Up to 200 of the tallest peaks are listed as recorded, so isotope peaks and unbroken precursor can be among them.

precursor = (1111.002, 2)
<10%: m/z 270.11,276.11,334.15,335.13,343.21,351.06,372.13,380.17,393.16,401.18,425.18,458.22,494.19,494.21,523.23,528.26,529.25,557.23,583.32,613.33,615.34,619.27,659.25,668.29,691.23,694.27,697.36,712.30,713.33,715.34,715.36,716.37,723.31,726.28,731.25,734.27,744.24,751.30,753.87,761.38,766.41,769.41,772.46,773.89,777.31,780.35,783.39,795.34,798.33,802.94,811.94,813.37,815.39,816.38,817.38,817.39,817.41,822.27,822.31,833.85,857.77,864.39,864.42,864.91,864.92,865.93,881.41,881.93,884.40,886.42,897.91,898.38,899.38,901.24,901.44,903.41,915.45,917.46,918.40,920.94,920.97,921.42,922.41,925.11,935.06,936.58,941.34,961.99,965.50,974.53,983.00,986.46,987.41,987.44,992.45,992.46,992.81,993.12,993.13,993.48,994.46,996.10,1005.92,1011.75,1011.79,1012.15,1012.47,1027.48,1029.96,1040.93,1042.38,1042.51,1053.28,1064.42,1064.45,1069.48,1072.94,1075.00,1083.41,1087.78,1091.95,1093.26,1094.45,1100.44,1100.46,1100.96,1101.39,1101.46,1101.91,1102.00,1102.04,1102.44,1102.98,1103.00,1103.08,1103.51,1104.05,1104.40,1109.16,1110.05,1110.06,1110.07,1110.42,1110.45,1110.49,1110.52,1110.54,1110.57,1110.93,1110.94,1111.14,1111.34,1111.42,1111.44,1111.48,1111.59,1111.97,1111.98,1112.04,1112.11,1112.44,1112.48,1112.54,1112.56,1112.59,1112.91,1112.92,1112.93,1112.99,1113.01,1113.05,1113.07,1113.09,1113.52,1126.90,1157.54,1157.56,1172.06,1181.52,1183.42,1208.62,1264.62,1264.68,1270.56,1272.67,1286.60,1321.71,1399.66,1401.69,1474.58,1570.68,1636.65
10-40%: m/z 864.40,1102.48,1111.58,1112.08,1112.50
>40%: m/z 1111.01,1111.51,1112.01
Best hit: TFMNPC(+57.02)ALENQVTEENAPR, 99%
Modifications: carbamidomethylation on C6; Elemental formula: C92H145N27O33S2; Theoretical neutral mass: 2219.9940 Da; Cleavages seen: 10 of 18; Measured neutral mass: 2219.989 Da
Ion assignments: y3 = 343.21; int. NPC(+57.02) = 372.13; int. QVTE = 458.22; b4 = 494.21; y6 = 715.34; b6-NH3 = 734.27; b6 = 751.30; y7 = 816.38; y7 iso1 = 817.38; y7 iso1 = 817.39; y15(2+) = 864.40; y15(2+) iso1 = 864.91; y8 = 915.45; y16(2+) = 921.42; b9 = 1064.45; precursor-H2O(2+) = 1102.00; precursor-NH3(2+) = 1102.48; precursor-NH3(2+) iso1 = 1102.98; precursor(2+) = 1111.01; y10 = 1157.56; y11 = 1286.60; y12 = 1399.66

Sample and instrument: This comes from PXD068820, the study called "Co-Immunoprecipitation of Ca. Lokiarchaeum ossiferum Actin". The origin of the sample is Candidatus Lokiarchaeum ossiferum. Conditions of this sample: material: formaldehyde-crosslinked cell lysate; treatment: anti-Lokiactin antibody pull-down; extract: immunoprecipitation, on-bead digest. The proteins were cleaved with trypsin. These spectra were measured on timsTOF HT.